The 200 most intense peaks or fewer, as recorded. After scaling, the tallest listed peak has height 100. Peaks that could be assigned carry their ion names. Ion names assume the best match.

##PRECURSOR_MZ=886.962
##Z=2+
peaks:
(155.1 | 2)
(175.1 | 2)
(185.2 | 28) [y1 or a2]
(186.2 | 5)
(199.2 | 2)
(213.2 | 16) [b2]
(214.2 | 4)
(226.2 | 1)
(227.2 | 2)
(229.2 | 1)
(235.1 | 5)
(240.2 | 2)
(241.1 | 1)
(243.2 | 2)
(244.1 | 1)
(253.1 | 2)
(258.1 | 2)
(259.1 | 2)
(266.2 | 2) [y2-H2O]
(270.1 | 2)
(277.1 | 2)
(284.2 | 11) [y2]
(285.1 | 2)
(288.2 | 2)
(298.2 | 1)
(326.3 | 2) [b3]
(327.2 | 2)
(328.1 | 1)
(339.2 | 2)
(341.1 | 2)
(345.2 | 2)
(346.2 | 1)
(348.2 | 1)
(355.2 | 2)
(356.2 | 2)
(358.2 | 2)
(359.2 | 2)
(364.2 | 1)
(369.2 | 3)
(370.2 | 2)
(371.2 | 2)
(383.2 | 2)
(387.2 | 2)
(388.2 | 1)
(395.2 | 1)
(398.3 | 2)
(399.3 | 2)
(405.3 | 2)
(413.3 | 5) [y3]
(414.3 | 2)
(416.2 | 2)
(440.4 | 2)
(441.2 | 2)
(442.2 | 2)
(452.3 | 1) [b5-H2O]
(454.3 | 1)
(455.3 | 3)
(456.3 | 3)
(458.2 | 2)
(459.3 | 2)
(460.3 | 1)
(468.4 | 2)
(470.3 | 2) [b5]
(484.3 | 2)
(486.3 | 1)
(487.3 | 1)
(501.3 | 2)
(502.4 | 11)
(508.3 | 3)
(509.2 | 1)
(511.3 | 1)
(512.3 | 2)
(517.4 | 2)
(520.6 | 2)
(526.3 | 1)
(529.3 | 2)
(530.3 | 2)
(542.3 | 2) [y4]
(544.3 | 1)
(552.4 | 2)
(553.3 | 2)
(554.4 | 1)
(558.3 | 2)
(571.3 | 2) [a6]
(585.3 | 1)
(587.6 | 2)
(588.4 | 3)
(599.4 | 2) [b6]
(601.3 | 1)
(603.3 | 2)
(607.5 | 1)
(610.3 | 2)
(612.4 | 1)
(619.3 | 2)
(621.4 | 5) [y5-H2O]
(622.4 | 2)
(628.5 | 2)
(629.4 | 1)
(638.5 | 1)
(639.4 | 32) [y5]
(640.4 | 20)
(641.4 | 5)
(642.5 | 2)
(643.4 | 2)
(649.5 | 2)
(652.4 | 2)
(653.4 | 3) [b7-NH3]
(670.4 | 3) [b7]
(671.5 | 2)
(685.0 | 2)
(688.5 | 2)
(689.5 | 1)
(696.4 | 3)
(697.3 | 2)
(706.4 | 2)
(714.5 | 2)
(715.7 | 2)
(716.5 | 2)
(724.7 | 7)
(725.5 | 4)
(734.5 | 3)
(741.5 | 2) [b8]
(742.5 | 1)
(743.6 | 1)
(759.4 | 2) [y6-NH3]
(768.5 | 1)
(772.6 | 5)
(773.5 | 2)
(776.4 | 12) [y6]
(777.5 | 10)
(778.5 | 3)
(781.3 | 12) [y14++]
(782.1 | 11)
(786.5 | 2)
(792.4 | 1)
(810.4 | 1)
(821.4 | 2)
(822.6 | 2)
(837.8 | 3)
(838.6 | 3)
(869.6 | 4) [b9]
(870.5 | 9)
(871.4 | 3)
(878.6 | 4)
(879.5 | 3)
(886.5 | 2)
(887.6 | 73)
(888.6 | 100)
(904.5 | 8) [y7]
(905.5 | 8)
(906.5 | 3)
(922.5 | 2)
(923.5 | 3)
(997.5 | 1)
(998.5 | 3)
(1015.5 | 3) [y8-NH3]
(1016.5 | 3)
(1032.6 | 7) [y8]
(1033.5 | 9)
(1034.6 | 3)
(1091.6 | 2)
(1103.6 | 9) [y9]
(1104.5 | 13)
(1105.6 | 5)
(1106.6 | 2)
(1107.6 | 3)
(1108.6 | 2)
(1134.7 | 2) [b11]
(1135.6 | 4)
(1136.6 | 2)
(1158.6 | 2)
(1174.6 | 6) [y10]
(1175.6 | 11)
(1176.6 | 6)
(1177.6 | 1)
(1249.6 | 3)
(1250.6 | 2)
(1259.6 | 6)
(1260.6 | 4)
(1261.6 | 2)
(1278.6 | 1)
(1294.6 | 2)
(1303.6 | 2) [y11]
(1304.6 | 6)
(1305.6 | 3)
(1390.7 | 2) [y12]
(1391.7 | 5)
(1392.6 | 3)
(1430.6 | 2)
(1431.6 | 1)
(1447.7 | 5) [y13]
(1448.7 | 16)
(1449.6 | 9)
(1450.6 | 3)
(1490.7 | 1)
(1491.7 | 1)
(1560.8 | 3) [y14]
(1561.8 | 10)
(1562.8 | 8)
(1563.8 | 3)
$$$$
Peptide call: VILGSEAAQQHPEEVR(+10.01) [0.99]
PTMs: a heavy SILAC label on R16 | Elemental formula: C69[13C]6H123N19[15N]4O26 | Theoretical neutral mass: 1771.9092 Da | Bond coverage: 13 of 15 | From protein: Dipeptidyl peptidase 3 (DPP3, Q9NY33) | Location: 126-141 | Neutral mass: 1771.909 Da

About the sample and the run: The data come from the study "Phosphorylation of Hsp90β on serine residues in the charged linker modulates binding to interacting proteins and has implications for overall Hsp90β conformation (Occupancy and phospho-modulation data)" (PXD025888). Species: Homo sapiens. MS/MS acquired on Orbitrap Fusion. Fragment tolerance: 0.5 m/z.